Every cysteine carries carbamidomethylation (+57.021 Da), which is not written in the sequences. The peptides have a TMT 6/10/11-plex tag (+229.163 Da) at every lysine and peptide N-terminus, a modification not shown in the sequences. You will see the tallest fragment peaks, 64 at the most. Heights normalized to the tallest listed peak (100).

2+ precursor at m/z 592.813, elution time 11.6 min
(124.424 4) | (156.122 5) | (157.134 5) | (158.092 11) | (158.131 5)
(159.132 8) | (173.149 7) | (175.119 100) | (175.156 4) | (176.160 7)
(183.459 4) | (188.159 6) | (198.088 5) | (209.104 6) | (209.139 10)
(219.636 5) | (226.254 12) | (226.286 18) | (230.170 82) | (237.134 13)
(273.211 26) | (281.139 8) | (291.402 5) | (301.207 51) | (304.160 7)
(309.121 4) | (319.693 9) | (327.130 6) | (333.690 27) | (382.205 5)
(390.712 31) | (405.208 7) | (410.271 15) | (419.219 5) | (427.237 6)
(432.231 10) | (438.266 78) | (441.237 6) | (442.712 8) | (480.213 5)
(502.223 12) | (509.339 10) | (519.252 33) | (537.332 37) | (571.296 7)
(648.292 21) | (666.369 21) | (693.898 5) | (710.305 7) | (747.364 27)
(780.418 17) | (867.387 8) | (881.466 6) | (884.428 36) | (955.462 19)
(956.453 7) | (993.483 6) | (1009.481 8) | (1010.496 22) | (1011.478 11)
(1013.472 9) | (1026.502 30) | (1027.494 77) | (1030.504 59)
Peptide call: AHVENTER
Estimated probability: 0.99
PTMs: only the fixed ones; Chemical formula: C46[13C]4H82N15[15N]O17; Calculated mass: 1183.6148 Da; Explained intensity: 65%; Bond coverage: 7 of 7; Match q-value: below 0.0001; Order not shown by the fragments: none
Interpreted peaks:
mz,ion
175.119,y1
230.170,whole tag
438.266,b2
301.207,b1
537.332,b3
884.428,y7
519.252,y4
390.712,b5++
747.364,y6
333.690,b4++
273.211,a1
1010.496,b7
666.369,b4
648.292,y5
780.418,b5
410.271,a2
237.134,internal HV
502.223,y4-NH3
158.092,y1-NH3
209.139,internal HV-CO
509.339,a3
432.231,b6-H2O++
442.712,y7++
867.387,y7-NH3
405.208,y3
304.160,y2
993.483,b7-NH3
881.466,b6
441.237,b6++

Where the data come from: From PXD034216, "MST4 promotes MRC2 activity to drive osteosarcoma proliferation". In terms of species, the sample is from Homo sapiens. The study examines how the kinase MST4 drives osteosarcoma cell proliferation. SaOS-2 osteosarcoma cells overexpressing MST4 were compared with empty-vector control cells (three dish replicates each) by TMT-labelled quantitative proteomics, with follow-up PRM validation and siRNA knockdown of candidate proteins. Sample conditions: strain: SaOS-2; material: osteosarcoma cells; tmt mix: MST4 overexpression and empty vector control, three replicates each. Digest: trypsin. The measurements used Orbitrap Fusion as the mass spectrometer and HCD for fragmentation.